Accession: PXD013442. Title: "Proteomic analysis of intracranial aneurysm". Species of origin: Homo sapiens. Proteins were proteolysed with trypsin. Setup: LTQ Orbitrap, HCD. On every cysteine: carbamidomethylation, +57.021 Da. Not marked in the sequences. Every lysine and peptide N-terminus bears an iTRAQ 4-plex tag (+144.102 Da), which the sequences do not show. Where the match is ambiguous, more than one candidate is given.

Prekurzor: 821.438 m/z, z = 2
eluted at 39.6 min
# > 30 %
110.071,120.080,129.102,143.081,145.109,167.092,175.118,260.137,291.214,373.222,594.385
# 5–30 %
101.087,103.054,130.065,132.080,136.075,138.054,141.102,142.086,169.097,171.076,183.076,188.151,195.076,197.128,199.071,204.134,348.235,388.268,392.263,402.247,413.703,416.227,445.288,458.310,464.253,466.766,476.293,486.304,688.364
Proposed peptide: DIISDTSGDFRK
How sure: 98%
Runners-up: none in contention
Chemical formula: C65[13C]6H116N18[15N]2O24; Theoretical neutral mass: 1640.8613 Da; Share of listed intensity explained: 42%; Backbone bonds with an ion: 6 of 11; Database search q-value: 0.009
Labelled peaks: 291.214 [y1] | 594.385 [y3] | 260.137 [b1] | 373.222 [b2] | 486.304 [b3] | 688.364 [b5] | 458.310 [a3] | 120.080 [immonium F] | 145.109 [whole tag]